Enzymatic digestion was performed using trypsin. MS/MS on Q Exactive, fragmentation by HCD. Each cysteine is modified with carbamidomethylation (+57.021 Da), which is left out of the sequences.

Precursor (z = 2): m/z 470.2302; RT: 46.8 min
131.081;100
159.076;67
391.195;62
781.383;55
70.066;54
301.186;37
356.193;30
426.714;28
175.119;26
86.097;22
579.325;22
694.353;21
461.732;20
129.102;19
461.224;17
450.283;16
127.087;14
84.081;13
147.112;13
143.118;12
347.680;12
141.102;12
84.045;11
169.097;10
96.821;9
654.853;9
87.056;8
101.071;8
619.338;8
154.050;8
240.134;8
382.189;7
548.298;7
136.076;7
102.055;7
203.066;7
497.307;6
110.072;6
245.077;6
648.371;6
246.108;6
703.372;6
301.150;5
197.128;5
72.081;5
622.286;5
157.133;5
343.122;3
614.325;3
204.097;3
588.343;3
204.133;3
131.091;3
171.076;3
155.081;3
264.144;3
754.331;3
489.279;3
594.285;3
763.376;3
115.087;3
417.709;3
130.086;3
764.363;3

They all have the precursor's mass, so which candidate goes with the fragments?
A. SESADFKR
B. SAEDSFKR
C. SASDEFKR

C fits best. The b and y ion matches total 3 for A, 6 for B and 10 for C.

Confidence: 99%
Ions assigned:
175.119: y1
450.283: y3
579.325: y4
694.353: y5
347.680: y5^2
781.383: y6
391.195: y6^2
426.714: y7^2
159.076: b2
246.108: b3
763.376: y6-18
764.363: y6-17
382.189: y6-18^2
417.709: y7-18^2
343.122: b4-18
131.081: a2
461.224: precursor-18^2
203.066: int SD
245.077: int DE
84.045: Imm-E-18
84.081: Imm-K-17
102.055: Imm-E